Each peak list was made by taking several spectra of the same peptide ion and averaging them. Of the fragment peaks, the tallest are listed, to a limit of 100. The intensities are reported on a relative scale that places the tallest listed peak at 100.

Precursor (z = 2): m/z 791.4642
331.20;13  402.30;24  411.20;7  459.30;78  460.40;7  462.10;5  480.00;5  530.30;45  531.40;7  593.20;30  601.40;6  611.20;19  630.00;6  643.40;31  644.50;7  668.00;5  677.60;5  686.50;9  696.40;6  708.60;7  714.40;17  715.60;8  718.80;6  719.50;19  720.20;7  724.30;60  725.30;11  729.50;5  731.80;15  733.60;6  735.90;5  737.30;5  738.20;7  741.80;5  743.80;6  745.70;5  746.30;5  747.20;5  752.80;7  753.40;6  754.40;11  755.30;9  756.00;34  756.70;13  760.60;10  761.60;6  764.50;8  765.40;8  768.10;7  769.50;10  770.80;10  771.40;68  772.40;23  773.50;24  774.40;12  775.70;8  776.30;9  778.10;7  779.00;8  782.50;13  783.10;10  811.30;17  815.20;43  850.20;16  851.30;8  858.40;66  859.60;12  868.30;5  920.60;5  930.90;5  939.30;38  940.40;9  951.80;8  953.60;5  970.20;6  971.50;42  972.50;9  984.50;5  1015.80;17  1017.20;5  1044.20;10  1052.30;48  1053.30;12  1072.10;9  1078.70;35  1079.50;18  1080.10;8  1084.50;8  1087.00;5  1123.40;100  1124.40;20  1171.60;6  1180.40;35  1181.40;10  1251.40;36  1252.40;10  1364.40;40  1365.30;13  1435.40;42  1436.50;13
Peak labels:
| m/z | ion |
|---|---|
| 331.20 | y(3)+ +LAK |
| 402.30 | y(4)+ +A |
| 459.30 | y(5)+ +G |
| 530.30 | y(6)+ +A |
| 643.40 | y(7)+ +L |
| 714.40 | y(8)+ +A |
| 771.40 | y(9)+ +G |
| 858.40 | y(10)+ +S |
| 971.50 | y(11)+ +L |
| 1084.50 | y(12)+ +L |
| 1171.60 | y(13)+ +S |
| 686.50 | y(15)++ +LS |
| 735.90 | y(16)++ +V |
| 411.20 | b(4)+ |
| 611.20 | b(6)+ +SL |
| 724.30 | b(7)+ +L |
| 811.30 | b(8)+ +S |
| 868.30 | b(9)+ +G |
| 939.30 | b(10)+ +A |
| 1052.30 | b(11)+ +L |
| 1123.40 | b(12)+ +A |
| 1180.40 | b(13)+ +G |
| 1251.40 | b(14)+ +A |
| 754.40 | y(9)-NH3+ |
| 953.60 | y(11)-H2O+ |
| 480.00 | b(5)-H2O+ |
| 593.20 | b(6)-H2O+ |
| 850.20 | b(9)-H2O+ |
| 782.50 | prec-H2O++ |
| 460.40 | y(5)+ iso1 |
| 531.40 | y(6)+ iso1 |
| 644.50 | y(7)+ iso1 |
| 715.60 | y(8)+ iso1 |
| 725.30 | b(7)+ iso1 |
| 772.40 | y(9)+ iso1 |
| 859.60 | y(10)+ iso1 |
| 940.40 | b(10)+ iso1 |
| 972.50 | y(11)+ iso1 |
| 1053.30 | b(11)+ iso1 |
| 1124.40 | b(12)+ iso1 |
| 1181.40 | b(13)+ iso1 |
| 1252.40 | b(14)+ iso1 |
Ranking: {"Q[-17.0265]VLSSLLSGALAGALAK": "99%"}
Modified residues: cyclisation to pyroglutamate on Q1; Calculated mass: 1580.9138 Da; Bond coverage: 13 of 16; Species: Rattus norvegicus

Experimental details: Taxonomy: Rattus norvegicus. Fragmentation type: CID. MS2 resolution: low (0.5 m/z tolerance).